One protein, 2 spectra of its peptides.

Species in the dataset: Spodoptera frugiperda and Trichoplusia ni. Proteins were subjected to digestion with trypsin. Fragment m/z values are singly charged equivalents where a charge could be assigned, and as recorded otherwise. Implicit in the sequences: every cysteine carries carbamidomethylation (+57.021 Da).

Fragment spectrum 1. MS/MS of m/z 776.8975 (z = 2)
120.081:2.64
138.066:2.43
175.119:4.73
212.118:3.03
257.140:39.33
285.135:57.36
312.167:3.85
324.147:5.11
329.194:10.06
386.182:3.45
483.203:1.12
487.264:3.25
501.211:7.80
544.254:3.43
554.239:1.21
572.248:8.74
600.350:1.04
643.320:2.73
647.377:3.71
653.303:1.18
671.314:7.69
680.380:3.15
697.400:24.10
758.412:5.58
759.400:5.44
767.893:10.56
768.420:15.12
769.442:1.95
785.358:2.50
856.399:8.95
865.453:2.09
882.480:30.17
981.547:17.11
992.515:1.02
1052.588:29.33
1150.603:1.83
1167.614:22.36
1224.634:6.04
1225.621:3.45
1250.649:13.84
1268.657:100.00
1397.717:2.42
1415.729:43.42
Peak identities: 175.12 is y1 +R | 329.19 is y3 +PG | 487.26 is y5 +GT | 600.35 is y6 +L | 697.40 is y7 +P | 882.48 is y9 +NA | 981.55 is y10 +V | 1052.59 is y11 +A | 1167.61 is y12 +D | 1268.66 is y13 +T | 1415.73 is y14 +F | 285.14 is b2 +HF | 386.18 is b3 +T | 501.21 is b4 +D | 572.25 is b5 +A | 671.31 is b6 +V | 785.36 is b7 +N | 856.40 is b8 +A | 312.17 is y3-NH3 | 680.38 is y7-NH3 | 865.45 is y9-NH3 | 1250.65 is y13-H2O | 1397.72 is y14-H2O | 483.20 is b4-H2O | 554.24 is b5-H2O | 653.30 is b6-H2O | 257.14 is a2 | 544.25 is a5 | 643.32 is a6 | 767.89 is parent-H2O 2+ | 120.08 is immonium F
Peptide: HFTDAVNAPLGTPGR 99%

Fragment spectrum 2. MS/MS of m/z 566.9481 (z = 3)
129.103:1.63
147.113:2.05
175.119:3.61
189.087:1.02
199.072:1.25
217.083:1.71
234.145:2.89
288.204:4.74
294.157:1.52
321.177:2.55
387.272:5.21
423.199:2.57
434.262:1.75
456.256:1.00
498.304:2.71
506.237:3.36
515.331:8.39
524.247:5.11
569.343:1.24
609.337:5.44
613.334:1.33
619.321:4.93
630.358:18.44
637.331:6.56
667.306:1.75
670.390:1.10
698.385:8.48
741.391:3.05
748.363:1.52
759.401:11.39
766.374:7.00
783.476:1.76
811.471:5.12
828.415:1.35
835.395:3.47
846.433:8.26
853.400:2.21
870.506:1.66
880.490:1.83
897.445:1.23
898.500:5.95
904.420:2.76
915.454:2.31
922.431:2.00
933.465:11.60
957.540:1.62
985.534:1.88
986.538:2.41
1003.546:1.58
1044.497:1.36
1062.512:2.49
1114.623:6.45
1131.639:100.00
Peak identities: 175.12 is y1 +R | 288.20 is y2 +L | 387.27 is y3 +V | 515.33 is y4 +Q | 630.36 is y5 +D | 759.40 is y6 +E | 846.43 is y7 +S | 933.47 is y8 +S | 1062.51 is y9 +E | 294.16 is b3 +VGH | 423.20 is b4 +E | 524.25 is b5 +T | 637.33 is b6 +I | 766.37 is b7 +E | 853.40 is b8 +S | 498.30 is y4-NH3 | 613.33 is y5-NH3 | 741.39 is y6-H2O | 828.42 is y7-H2O | 915.45 is y8-H2O | 1044.50 is y9-H2O | 506.24 is b5-H2O | 619.32 is b6-H2O | 748.36 is b7-H2O | 835.40 is b8-H2O | 922.43 is b9-H2O | 129.10 is a2 | 609.34 is a6 | 189.09 is ES-CO internal | 199.07 is ES-H2O internal | 217.08 is ES internal
Peptide: VGHETIESSEDQVLR 99%

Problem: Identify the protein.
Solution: Vinculin (LOC113497872, A0A7E5VYM8, Trichoplusia ni).

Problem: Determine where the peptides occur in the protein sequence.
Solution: VGHETIESSEDQVLR (56-70), HFTDAVNAPLGTPGR (498-512).

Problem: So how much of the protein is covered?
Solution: Coverage by residue: 30 of 967 (3%).